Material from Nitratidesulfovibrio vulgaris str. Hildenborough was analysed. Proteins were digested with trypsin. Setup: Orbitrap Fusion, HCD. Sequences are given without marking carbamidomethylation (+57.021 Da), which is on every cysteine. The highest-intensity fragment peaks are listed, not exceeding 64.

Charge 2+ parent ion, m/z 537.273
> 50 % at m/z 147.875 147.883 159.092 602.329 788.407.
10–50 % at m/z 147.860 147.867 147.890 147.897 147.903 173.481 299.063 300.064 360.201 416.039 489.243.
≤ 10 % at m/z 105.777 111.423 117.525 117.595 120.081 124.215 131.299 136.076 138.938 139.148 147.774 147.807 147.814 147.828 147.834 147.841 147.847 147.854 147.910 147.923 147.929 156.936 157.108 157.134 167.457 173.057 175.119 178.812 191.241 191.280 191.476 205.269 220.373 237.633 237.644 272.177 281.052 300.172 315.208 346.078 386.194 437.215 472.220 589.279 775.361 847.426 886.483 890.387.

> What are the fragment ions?
175.119 y1 +R | 360.201 y3 +NA | 489.243 y4 +E | 602.329 y5 +L | 788.407 y6 +W | 173.057 b2 +DG | 472.220 b4 +LW | 157.108 y1-H2O | 386.194 y6-NH3^2+ | 159.092 W immonium

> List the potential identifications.
DGLWLENAR 99%

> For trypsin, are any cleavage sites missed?
No.